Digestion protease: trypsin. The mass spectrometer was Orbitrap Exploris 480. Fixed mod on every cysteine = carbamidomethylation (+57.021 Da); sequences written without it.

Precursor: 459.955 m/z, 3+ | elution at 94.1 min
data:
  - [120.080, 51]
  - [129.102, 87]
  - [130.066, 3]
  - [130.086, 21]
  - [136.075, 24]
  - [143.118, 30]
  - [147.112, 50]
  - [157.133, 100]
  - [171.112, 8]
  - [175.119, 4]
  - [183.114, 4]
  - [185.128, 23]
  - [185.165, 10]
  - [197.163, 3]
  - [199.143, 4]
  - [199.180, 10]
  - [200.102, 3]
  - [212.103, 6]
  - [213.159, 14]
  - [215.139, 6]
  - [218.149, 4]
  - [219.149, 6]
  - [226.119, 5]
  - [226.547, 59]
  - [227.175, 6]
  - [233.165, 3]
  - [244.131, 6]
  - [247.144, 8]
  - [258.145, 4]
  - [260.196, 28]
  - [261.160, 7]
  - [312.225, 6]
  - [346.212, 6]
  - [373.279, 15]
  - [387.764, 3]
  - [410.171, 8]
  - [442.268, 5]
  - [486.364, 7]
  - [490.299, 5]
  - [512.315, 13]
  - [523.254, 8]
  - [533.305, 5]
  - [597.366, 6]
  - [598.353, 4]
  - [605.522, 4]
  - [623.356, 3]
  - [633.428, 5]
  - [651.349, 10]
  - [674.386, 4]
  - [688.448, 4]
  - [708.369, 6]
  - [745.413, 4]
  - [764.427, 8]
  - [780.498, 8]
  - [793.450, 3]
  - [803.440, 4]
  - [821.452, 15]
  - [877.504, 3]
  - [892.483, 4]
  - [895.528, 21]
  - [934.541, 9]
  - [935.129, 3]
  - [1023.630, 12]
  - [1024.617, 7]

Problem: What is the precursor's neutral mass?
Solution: Multiplying (m/z − 1.00728) by 3 gives a neutral mass of 1376.843 Da.

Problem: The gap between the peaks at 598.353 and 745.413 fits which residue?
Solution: The spacing comes out at 147.060. That corresponds to phenylalanine (F), residue mass 147.068.

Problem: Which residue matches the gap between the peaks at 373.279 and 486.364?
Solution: A gap of 113.085 fits leucine or isoleucine (L/I), residue mass 113.084.

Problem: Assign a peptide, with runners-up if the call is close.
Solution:
  ALGIKDFFIIIK, 99%

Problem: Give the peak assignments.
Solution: 157.133 (a2), 129.102 (y1-H2O), 120.080 (imm(F)), 147.112 (y1), 143.118 (LG-CO internal), 260.196 (y2), 185.128 (b2), 895.528 (y7), 130.086 (y1-NH3), 373.279 (y3), 512.315 (y8 2+), 1023.630 (y8), 199.180 (II-CO internal), 171.112 (LG internal), 410.171 (DFF internal), 523.254 (DFFI internal), 780.498 (y6), 486.364 (y4), 261.160 (FI internal), 597.366 (y10 2+), 227.175 (II internal), 633.428 (y5), 745.413 (b7), 892.483 (b8), 598.353 (b6), 233.165 (b5-H2O 2+), 877.504 (y7-H2O)

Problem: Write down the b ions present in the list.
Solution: b2, b6, b7 and b8.